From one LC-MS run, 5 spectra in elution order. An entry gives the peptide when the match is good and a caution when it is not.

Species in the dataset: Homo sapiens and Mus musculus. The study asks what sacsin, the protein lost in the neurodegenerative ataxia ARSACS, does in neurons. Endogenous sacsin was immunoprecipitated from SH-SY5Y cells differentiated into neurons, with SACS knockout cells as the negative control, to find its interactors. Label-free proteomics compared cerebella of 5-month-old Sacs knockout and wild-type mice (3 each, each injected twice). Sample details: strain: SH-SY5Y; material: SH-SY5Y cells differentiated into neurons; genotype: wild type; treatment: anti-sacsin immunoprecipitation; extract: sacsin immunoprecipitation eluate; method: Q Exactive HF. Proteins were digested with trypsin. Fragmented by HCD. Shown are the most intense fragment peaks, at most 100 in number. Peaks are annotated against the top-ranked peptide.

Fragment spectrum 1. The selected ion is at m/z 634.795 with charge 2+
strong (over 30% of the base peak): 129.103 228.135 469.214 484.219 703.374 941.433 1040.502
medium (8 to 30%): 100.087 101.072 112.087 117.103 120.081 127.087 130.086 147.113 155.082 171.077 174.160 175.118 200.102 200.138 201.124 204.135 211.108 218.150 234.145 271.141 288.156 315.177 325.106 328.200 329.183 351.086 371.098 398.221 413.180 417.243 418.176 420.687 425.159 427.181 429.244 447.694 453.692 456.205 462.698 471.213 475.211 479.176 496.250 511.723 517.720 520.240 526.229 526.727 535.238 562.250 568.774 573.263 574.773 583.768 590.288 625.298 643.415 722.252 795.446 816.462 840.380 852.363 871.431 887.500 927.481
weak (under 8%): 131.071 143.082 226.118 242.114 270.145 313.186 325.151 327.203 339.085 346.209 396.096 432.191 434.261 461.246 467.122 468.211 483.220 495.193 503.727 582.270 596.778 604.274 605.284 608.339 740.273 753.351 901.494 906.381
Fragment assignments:
| m/z | ion |
|---|---|
| 147.11 | y1 |
| 218.15 | y2 |
| 346.21 | y3 |
| 417.24 | y4 |
| 643.42 | y6 |
| 315.18 | b3 |
| 526.23 | b9++ |
| 129.10 | y1-H2O |
| 130.09 | y1-NH3 |
| 200.14 | y2-H2O |
| 201.12 | y2-NH3 |
| 328.20 | y3-H2O |
| 329.18 | y3-NH3 |
| 101.07 | imm(Q) |
| 112.09 | imm(R-NH3) |
ID: ASREEILAQAK with an iron(III) ion in place of three protons (+52.911 Da) (unlocalised)
Chance of being right: 40%
Next best: none

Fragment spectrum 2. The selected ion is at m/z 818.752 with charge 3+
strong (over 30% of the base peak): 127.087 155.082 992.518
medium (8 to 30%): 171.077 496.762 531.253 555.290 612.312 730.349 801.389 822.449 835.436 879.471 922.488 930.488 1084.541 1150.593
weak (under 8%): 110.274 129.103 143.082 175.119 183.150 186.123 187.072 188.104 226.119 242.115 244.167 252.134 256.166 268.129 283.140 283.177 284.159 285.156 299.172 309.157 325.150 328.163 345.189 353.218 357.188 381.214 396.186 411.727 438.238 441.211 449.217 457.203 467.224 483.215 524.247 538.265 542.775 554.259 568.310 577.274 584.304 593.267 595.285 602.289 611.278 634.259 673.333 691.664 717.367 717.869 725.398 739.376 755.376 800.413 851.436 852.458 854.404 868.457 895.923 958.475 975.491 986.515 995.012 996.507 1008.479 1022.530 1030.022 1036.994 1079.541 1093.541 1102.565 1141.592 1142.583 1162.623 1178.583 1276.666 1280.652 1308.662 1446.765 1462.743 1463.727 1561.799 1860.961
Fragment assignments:
| m/z | ion |
|---|---|
| 175.12 | y1 |
| 345.19 | y3 |
| 555.29 | y5 |
| 612.31 | y6 |
| 725.40 | y7 |
| 822.45 | y8 |
| 411.73 | y8++ |
| 879.47 | y9 |
| 992.52 | y10 |
| 496.76 | y10++ |
| 1162.62 | y12 |
| 1276.67 | y13 |
| 1446.77 | y15 |
| 1561.80 | y16 |
| 922.49 | y19++ |
| 1150.59 | y25++ |
| 155.08 | b2 |
| 252.13 | b3 |
| 309.16 | b4 |
| 396.19 | b5 |
| 467.22 | b6 |
| 524.25 | b7 |
| 611.28 | b8 |
| 1008.48 | b12 |
| 1178.58 | b14 |
| 1462.74 | b17 |
| 328.16 | y3-NH3 |
| 441.21 | y4-NH3 |
| 538.27 | y5-NH3 |
| 595.29 | y6-NH3 |
| 975.49 | y10-NH3 |
| 1093.54 | y24-NH3++ |
| 1141.59 | y25-H2O++ |
| 449.22 | b6-H2O |
| 593.27 | b8-H2O |
| 127.09 | a2 |
| 143.08 | internal P(+15.99)G-CO |
| 171.08 | internal P(+15.99)G |
| 186.12 | internal GK |
| 242.12 | internal PGS |
| 268.13 | internal P(+15.99)GP |
| 283.18 | internal PGK |
| 284.16 | internal GLP(+15.99) |
| 285.16 | internal GLN |
| 325.15 | internal GPP(+15.99)G |
| 381.21 | internal LP(+15.99)GP |
| 438.24 | internal P(+15.99)GPIG |
| 457.20 | internal PGSAGS |
| 568.31 | internal PGKDGL |
ID: GPPGSAGSPGKDGLNGLP(+15.99)GPIGPP(+15.99)GP(+15.99)R
Chance of being right: 75%
Next best: none

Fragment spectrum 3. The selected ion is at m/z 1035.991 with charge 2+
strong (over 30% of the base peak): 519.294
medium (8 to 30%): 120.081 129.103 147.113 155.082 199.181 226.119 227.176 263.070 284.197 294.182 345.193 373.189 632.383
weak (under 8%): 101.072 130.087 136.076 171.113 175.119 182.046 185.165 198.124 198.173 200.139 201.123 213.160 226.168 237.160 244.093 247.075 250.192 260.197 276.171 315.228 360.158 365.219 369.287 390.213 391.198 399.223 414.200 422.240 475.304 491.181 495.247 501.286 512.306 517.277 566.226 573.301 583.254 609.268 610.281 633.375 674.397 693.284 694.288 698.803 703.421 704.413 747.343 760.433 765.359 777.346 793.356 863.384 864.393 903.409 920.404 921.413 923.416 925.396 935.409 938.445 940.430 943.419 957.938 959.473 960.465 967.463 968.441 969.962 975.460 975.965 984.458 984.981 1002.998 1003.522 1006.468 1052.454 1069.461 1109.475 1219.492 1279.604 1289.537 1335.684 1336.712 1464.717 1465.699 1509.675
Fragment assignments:
| m/z | ion |
|---|---|
| 147.11 | y1 |
| 294.18 | y2 |
| 365.22 | y3 |
| 422.24 | y4 |
| 519.29 | y5 |
| 632.38 | y6 |
| 703.42 | y7 |
| 227.18 | b2 |
| 284.20 | b3 |
| 693.28 | b6 |
| 863.38 | b8 |
| 920.40 | b9 |
| 129.10 | y1-H2O |
| 130.09 | y1-NH3 |
| 276.17 | y2-H2O |
| 1003.52 | y10-NH3 |
| 199.18 | a2 |
| 226.12 | internal PGA |
| 373.19 | internal PGAF |
| 101.07 | imm(Q) |
| 120.08 | imm(F) |
ID: IIGLDQVAGMSETALPGAFK, carrying an iron(III) ion in place of three protons (+52.911 Da) at an undetermined site
Chance of being right: 90%
Next best: none

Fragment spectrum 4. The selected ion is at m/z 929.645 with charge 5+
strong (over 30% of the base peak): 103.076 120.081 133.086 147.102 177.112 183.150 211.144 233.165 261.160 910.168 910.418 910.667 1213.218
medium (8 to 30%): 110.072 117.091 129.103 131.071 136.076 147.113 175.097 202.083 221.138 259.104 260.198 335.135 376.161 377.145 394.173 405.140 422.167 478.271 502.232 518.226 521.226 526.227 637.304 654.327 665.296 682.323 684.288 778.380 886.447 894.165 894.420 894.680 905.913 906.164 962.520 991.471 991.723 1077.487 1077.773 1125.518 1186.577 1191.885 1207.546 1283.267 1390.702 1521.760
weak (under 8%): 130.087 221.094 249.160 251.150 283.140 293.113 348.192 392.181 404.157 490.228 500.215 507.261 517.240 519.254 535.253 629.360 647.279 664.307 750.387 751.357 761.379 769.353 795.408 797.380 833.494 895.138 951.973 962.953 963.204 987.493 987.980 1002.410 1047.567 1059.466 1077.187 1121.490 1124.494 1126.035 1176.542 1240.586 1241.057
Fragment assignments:
| m/z | ion |
|---|---|
| 147.11 | y1 |
| 260.20 | y2 |
| 478.27 | y4 |
| 833.49 | y7 |
| 962.52 | y8 |
| 1390.70 | y12 |
| 1521.76 | y13 |
| 761.38 | y13++ |
| 886.45 | y15++ |
| 951.97 | y16++ |
| 987.49 | y17++ |
| 1213.22 | y31+++ |
| 1283.27 | y33+++ |
| 261.16 | b2 |
| 348.19 | b3 |
| 519.25 | b5 |
| 682.32 | b6 |
| 795.41 | b7 |
| 129.10 | y1-H2O |
| 130.09 | y1-NH3 |
| 502.23 | b5-NH3 |
| 664.31 | b6-H2O |
| 665.30 | b6-NH3 |
| 778.38 | b7-NH3 |
| 233.17 | a2 |
| 654.33 | a6 |
| 259.10 | internal SNG |
| 335.14 | internal NGY |
| 377.15 | internal DNF |
| 422.17 | internal SNGY |
| 110.07 | imm(H) |
| 120.08 | imm(F) |
| 136.08 | imm(Y) |
ID: FLSNGYIPIP(+15.99)GQQDKDNFQETMEAMHIMGFSHEEILSMLK with an M+2 precursor
Chance of being right: 60%
Next best: FLSNGYIPIPGQQDKDNFQETM(+15.99)EAMHIMGFSHEEILSMLK with an M+2 precursor, probability 25%

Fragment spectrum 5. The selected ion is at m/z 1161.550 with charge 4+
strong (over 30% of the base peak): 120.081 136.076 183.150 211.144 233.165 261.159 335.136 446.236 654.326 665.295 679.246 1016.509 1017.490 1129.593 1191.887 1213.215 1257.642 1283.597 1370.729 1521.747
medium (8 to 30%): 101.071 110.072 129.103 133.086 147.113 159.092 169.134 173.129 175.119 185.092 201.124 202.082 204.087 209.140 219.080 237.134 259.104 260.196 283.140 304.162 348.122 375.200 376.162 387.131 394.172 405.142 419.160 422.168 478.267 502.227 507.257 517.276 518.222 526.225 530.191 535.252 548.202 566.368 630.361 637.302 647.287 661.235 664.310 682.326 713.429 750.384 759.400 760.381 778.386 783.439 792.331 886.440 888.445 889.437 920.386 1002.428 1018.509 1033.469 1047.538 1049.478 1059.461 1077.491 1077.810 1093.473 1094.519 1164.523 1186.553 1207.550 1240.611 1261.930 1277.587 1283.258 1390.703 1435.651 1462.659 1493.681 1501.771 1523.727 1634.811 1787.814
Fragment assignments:
| m/z | ion |
|---|---|
| 147.11 | y1 |
| 260.20 | y2 |
| 478.27 | y4 |
| 1390.70 | y12 |
| 1521.75 | y13 |
| 1634.81 | y14 |
| 886.44 | y15++ |
| 1213.22 | y31+++ |
| 1283.26 | y33+++ |
| 261.16 | b2 |
| 682.33 | b6 |
| 129.10 | y1-H2O |
| 502.23 | b5-NH3 |
| 664.31 | b6-H2O |
| 665.30 | b6-NH3 |
| 778.39 | b7-NH3 |
| 1017.49 | b18-NH3++ |
| 233.17 | a2 |
| 654.33 | a6 |
| 259.10 | internal SNG |
| 335.14 | internal NGY |
| 422.17 | internal SNGY |
| 101.07 | imm(Q) |
| 110.07 | imm(H) |
| 120.08 | imm(F) |
| 136.08 | imm(Y) |
| 1283.60 | y33+++ M+1 |
ID: FLSNGYIPIP(+15.99)GQQDKDNFQETMEAMHIMGFSHEEILSMLK with an M+1 precursor
Chance of being right: 65%
Next best: FLSNGYIPIPGQQDKDNFQETM(+15.99)EAMHIMGFSHEEILSMLK with an M+1 precursor, probability 10%; FLSNGYIPIPGQQDKDNFQETMEAM(+15.99)HIMGFSHEEILSMLK with an M+1 precursor, probability 5%